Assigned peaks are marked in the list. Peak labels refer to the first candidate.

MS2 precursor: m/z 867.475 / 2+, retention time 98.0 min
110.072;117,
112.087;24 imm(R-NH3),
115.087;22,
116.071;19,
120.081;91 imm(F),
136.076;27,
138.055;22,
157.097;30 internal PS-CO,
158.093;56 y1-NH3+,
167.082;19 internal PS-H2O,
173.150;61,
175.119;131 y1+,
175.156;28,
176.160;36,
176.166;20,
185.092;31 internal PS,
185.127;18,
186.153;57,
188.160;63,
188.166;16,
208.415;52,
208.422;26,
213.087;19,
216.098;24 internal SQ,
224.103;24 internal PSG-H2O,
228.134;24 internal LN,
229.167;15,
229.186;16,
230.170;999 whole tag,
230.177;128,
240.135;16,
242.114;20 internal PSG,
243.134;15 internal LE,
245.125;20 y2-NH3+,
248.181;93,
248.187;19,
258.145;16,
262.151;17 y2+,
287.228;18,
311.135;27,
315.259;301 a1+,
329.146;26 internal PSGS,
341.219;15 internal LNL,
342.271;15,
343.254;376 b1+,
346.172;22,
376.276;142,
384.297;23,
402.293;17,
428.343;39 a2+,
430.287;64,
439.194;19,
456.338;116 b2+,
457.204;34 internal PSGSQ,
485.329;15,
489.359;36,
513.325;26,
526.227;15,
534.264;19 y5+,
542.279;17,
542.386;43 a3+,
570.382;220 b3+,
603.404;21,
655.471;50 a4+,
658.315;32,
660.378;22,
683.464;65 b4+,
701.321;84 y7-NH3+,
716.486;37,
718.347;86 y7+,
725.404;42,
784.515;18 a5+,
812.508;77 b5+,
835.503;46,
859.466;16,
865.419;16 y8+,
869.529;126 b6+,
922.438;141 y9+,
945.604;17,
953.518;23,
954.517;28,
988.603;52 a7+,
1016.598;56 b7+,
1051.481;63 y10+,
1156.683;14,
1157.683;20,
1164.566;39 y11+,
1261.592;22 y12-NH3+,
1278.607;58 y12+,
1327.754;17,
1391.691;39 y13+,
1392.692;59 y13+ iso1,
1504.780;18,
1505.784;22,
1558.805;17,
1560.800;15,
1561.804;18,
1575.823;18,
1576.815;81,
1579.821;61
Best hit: [+229.1629]-LLNLEGFPSGSQSR [99%]
Calculated mass: 1732.9311 Da
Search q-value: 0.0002
Protein match: ATP-dependent RNA helicase SUPV3L1, mitochondrial (SUPV3L1, Q8IYB8)
Position in protein: 685-698
Protein's organism: Homo sapiens
Precursor neutral mass: 1732.935 Da
Residues the ladder does not order: P8-S9, G10-Q12

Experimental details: The sample originates from Homo sapiens. Recorded for this sample: run type: fraction series; material: cells; fraction: 6. Digest: trypsin. Mass spectrometer Q Exactive HF, fragmentation HCD.